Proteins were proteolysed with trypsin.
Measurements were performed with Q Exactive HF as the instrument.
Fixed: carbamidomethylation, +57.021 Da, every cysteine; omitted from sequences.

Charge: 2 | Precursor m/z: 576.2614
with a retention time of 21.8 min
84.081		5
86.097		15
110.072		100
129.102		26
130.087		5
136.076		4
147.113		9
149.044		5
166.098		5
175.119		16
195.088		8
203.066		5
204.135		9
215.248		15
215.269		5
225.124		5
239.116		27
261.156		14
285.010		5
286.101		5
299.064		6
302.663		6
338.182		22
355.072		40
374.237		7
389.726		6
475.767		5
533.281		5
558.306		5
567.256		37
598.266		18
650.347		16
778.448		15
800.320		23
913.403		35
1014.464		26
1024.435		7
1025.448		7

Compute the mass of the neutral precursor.
A neutral mass of 1150.508 Da follows from (m/z − 1.00728) × 2.

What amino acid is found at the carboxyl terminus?
R (arginine).

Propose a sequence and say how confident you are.
HTLSDMEYR (confident)

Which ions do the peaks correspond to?
immonium L/I 86.097; immonium H 110.072; immonium Y 136.076; y1 175.119; b2 239.116; y2 338.182; parent-H2O 2+ 567.256; y4 598.266; y6 800.320; y7 913.403; y8 1014.464
Likely co-fragmented peptide: SDTAKFEIGGK [z=2] - y1 147.113; b2 203.066; y2 204.135; y3 261.156; y4 374.237; y6 650.347; y7 778.448